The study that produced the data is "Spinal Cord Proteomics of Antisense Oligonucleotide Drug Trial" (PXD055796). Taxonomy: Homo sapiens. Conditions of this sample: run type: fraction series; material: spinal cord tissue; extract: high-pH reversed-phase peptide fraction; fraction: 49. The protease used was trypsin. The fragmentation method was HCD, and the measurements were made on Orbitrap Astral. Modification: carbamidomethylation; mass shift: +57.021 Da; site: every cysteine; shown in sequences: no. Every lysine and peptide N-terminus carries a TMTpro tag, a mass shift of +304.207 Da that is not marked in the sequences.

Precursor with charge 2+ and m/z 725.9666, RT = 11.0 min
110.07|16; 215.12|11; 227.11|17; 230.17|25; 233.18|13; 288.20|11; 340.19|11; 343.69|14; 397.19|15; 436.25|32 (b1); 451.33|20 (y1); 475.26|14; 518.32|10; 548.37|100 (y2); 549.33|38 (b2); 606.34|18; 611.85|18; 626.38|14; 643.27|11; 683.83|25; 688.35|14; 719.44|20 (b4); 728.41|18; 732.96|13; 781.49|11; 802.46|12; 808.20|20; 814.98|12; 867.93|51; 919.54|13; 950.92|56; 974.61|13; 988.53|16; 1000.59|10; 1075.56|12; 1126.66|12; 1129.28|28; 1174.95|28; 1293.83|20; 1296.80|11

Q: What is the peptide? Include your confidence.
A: {"MLLGALPK": "99%"}

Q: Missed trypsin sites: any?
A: Missed sites: 0.